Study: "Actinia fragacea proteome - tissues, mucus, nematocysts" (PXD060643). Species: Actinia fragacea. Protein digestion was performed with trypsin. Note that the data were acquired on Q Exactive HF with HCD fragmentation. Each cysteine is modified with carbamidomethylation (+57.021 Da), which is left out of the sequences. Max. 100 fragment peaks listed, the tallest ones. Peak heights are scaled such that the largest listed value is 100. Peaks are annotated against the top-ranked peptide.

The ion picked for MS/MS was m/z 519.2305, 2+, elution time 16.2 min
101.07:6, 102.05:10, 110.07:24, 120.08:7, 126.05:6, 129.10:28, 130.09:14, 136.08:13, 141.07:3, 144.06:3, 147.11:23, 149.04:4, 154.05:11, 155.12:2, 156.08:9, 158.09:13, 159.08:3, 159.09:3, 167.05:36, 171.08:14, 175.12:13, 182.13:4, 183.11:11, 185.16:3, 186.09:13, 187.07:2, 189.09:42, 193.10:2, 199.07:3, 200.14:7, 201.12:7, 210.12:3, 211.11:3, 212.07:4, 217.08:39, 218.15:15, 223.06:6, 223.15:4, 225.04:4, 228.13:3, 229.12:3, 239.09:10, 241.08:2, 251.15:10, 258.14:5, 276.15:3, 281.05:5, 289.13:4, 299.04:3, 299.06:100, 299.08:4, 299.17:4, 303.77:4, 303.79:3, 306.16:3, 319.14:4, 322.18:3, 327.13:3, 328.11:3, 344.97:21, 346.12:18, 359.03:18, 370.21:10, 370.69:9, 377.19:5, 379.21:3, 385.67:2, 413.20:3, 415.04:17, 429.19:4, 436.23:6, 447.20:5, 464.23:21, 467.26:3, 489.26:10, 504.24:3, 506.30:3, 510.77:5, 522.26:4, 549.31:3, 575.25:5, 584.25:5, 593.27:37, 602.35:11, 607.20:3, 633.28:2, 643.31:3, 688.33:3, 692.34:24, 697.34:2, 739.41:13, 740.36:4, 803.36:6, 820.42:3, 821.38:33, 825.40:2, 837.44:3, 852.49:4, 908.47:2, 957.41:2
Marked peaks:
175.12	y1
306.16	y2
377.19	y3
464.23	y4
593.27	y5
692.34	y6
821.38	y7
217.08	b2
346.12	b3
158.09	y1-NH3
289.13	y2-NH3
447.20	y4-NH3
575.25	y5-H2O
803.36	y7-H2O
199.07	b2-H2O
328.11	b3-H2O
189.09	a2
102.05	immonium E
Peptide: SEEVESAMR
How sure: near certain, 99%
Close rivals: none found
Bond coverage: 7 of 8; From protein: Protein-L-isoaspartate(D-aspartate) O-methyltransferase (LOC116289658, A0A6P8HIQ0); Protein positions: 99-107; Measured neutral mass: 1036.446 Da; Order not fixed by the main ion series: S1-E2
Looks chimeric with: NALHLAAEAK, 2+, precursor 519.29. Ions: y1 147.11, b2 186.09, y2 218.15, b3 299.17, b4 436.23, y5 489.26, b5 549.31, y6 602.35, y7 739.41, b8 820.42, y8 852.49